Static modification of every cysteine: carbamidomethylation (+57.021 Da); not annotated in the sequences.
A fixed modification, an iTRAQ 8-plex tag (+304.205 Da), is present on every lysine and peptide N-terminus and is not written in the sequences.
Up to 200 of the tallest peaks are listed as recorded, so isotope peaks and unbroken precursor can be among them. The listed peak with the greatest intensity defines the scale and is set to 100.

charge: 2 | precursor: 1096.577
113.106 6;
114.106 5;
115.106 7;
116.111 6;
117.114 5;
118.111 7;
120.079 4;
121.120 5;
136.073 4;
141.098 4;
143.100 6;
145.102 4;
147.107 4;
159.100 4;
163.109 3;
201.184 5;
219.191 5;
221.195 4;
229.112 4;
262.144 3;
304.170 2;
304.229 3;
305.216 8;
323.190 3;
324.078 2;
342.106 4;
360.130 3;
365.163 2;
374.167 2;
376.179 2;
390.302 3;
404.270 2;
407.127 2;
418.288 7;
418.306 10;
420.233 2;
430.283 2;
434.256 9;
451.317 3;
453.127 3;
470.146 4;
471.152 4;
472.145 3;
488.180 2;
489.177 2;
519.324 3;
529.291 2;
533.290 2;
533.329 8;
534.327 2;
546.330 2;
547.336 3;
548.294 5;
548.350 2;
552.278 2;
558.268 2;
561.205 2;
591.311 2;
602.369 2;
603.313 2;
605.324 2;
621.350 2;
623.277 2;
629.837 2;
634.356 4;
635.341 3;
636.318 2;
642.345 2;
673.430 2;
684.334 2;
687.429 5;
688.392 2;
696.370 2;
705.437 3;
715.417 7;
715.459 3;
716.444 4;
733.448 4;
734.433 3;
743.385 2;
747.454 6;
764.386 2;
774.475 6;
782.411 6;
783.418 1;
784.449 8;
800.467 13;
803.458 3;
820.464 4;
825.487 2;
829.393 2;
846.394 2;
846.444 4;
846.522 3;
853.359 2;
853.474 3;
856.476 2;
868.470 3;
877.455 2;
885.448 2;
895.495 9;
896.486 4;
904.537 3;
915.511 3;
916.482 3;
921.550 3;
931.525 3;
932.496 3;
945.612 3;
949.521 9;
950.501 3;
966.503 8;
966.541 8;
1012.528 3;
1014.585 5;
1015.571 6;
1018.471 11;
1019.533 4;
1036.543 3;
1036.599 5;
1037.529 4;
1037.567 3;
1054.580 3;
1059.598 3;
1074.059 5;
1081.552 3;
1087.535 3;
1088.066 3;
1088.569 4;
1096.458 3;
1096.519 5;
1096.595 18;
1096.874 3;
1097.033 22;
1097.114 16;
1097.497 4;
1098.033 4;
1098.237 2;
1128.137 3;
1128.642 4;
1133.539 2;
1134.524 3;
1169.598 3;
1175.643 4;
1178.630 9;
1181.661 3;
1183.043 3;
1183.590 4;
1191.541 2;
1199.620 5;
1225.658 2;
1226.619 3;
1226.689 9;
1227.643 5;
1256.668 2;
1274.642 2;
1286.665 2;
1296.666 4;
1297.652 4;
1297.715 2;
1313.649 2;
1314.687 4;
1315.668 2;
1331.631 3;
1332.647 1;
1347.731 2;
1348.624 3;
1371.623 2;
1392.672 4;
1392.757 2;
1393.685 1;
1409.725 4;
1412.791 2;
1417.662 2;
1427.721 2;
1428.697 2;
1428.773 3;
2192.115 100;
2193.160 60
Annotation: no assignments
Proposed sequence: unassigned
Observed mass: 2191.139 Da

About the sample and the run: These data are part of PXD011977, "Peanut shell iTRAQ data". Derived from Arachis hypogaea. Sample details: run type: fraction series; material: shell; extract: high-pH reversed-phase peptide fraction; itraq channels: mixed treatment conditions. Proteins were digested with trypsin. Acquisition was done on TripleTOF 5600.